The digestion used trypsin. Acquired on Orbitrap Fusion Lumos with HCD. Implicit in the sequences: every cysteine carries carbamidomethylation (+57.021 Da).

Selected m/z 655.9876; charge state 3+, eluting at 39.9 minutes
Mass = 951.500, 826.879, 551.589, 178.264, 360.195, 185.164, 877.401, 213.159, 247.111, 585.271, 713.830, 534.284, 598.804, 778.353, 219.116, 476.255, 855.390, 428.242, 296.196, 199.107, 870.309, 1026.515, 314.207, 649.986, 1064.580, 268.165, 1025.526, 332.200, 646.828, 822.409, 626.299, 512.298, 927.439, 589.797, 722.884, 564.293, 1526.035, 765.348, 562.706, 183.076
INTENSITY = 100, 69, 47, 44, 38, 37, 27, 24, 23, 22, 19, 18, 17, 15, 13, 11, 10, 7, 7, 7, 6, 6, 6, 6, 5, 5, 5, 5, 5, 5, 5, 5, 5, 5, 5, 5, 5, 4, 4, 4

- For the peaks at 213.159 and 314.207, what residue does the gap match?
  A residue mass of 101.048, that of threonine (T), matches the observed gap of 101.048.

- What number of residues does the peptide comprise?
  It contains 17 residues.

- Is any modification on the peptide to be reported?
  Nope.

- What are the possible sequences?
  LVTPEDDEPDELRPGQR, very high

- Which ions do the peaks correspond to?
  * 185.164 = a2
* 199.107 = int TP
* 213.159 = b2
* 296.196 = b3-H2O
* 314.207 = b3
* 360.195 = y3
* 428.242 = y7(2+)
* 534.284 = y9(2+)
* 551.589 = y14(3+)
* 585.271 = y15(3+)
* 589.797 = y10-H2O(2+)
* 598.804 = y10(2+)
* 649.986 = parent-H2O(3+)
* 713.830 = y12(2+)
* 778.353 = y13(2+)
* 826.879 = y14(2+)
* 877.401 = y15(2+)